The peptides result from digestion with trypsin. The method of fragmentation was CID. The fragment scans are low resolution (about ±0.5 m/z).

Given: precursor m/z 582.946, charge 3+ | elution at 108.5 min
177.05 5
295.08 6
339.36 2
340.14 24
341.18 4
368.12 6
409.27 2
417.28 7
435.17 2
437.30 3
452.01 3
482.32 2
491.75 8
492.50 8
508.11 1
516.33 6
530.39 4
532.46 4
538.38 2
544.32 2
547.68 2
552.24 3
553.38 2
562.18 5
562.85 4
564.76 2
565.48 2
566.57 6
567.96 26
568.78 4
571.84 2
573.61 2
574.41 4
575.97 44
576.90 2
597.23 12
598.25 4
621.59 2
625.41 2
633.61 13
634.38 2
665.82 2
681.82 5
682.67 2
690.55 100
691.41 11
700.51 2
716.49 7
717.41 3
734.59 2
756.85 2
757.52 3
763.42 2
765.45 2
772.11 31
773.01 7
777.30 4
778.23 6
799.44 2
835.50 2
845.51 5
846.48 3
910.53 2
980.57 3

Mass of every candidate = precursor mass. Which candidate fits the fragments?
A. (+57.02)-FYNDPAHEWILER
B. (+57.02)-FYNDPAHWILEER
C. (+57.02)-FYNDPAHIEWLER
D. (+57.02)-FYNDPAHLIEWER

A
Looking at matched b and y ions, we get 16 for A, 12 for B, 14 for C and 13 for D.

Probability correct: 85%
Labelled peaks:
417.28,y3
530.39,y4
716.49,y5
845.51,y6
491.75,y7^2+
575.97,y9^2+
633.61,y10^2+
690.55,y11^2+
772.11,y12^2+
368.12,b2
482.32,b3
597.23,b4
516.33,b8^2+
665.82,b10^2+
177.05,a1
340.14,a2
598.25,b4 M+1
717.41,y5 M+1
846.48,y6 M+1